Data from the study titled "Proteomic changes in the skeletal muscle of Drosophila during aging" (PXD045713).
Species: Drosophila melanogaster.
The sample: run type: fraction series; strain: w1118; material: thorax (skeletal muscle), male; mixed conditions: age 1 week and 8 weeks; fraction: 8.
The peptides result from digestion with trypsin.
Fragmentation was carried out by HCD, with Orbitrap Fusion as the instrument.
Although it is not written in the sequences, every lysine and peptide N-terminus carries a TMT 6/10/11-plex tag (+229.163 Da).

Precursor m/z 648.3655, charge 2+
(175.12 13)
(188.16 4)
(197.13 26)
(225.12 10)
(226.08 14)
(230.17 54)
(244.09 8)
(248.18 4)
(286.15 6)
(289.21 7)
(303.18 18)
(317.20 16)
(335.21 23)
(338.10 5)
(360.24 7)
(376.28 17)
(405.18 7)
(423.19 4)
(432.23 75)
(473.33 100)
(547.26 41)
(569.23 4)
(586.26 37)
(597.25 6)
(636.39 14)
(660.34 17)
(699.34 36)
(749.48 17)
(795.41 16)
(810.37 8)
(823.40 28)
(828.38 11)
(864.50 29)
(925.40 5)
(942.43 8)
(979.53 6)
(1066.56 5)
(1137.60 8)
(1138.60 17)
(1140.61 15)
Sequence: SDDLYPK
Assignment confidence: 99%
PTMs: only the fixed ones
Formula: C53[13C]8H96N10[15N]2O18
Mass error: -0.8 ppm
Cleavages seen: 6 of 6
Measured neutral mass: 1294.716 Da
Fragment matches: y2 at 473.33, b2 at 432.23, whole tag at 230.17, b3 at 547.26, y5 at 864.50, b5 at 823.40, b4 at 660.34, y4 at 749.48, y1 at 376.28, b1 at 317.20, a5 at 795.41, y3 at 636.39, a1 at 289.21, y6 at 979.53